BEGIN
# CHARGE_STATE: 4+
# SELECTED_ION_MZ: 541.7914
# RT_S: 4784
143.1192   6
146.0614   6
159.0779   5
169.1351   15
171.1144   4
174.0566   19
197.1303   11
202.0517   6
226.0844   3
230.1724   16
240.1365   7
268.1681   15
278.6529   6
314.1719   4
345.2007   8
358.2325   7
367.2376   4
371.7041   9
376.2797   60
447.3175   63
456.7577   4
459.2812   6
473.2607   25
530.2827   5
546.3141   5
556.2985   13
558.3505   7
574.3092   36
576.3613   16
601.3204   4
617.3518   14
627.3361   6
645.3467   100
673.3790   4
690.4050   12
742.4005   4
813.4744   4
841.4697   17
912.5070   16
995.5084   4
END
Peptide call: [TMT6plex]-QDTAPVAVSASW[Dioxidation]NEAK[TMT6plex]
Reliability: 85%
Alternatives: something unlisted, 15%
PTMs: a TMT 6/10/11-plex tag on the N-terminus, dioxidation on W12 and a TMT 6/10/11-plex tag on K16 | Calculated mass: 2163.1214 Da | Precursor mass error: +7.0 ppm | Share of listed intensity explained: 85% | Bond coverage: 12 of 15 | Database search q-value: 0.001 | Protein match: Putative cell wall binding repeat 2-containing protein (Dhaf_4483, B8FWI6) | Protein positions: 343-358 | Protein's organism: Desulfitobacterium hafniense | Precursor neutral mass: 2163.136 Da
Ions assigned:
m/z 645.3467: b4
m/z 447.3175: y2
m/z 376.2797: y1
m/z 574.3092: b3
m/z 473.2607: b2
m/z 841.4697: b6
m/z 912.5070: b7
m/z 576.3613: y3
m/z 230.1724: whole tag
m/z 268.1681: int. APV
m/z 169.1351: int. PV-28
m/z 617.3518: a4
m/z 556.2985: b3-18
m/z 690.4050: y4
m/z 197.1303: int. PV
m/z 358.2325: b1
m/z 558.3505: y3-18
m/z 627.3361: b4-18
m/z 143.1192: int. VA-28
m/z 546.3141: a3
m/z 159.0779: int. SA
m/z 995.5084: y6
m/z 813.4744: a6
m/z 673.3790: y4-17
m/z 171.1144: int. VA
m/z 367.2376: int. PVAV
m/z 742.4005: b5

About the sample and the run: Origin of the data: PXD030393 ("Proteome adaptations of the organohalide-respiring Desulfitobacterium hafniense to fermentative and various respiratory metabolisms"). The biological material was derived from Desulfitobacterium hafniense DCB-2. The sample: strain: DCB-2; material: cells; extract: OFF-Gel peptide fraction; fraction: 01. Digestion was done with trypsin. Data were collected with HCD fragmentation on Orbitrap Fusion Lumos.